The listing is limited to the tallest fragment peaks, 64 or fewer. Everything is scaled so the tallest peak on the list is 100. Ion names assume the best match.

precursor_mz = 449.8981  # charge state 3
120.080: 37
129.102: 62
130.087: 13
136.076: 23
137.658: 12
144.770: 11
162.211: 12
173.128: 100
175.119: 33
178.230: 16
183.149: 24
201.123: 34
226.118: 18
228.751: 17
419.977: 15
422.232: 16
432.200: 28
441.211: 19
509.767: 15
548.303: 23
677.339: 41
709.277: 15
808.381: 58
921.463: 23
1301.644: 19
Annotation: 175.119 = y1 +R; 677.339 = y5; 808.381 = y6 +M; 921.463 = y7 +L; 509.767 = y8²⁺ +P; 201.123 = b2 +SL; 173.128 = a2
Likeliest peptide: SLEPLMEMNKR
Confidence in the match: 99%
Modified residues: none
Calculated monoisotopic mass: 1346.6686 Da
Intensity explained: 44%
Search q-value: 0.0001
From protein: Disks large homolog 2 (Dlg2, Q91XM9)
Location: 782-792
Observed mass: 1346.672 Da
Order not shown by the fragments: S1-L2, E7-K10

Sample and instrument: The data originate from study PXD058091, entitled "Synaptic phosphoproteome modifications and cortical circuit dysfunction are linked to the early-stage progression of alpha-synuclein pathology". Sample origin: Mus musculus. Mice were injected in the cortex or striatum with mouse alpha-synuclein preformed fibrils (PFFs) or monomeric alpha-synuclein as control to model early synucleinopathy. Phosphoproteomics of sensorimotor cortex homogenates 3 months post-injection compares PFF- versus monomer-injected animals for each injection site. Conditions of this sample: strain: C57; material: sensorimotor cortex homogenate; treatment: monomeric alpha-synuclein (control); time: 3 months post-injection; extract: phosphopeptide enrichment (PolyMAC). Protease for the digest: trypsin. Run on Orbitrap Fusion Lumos, fragmented with HCD.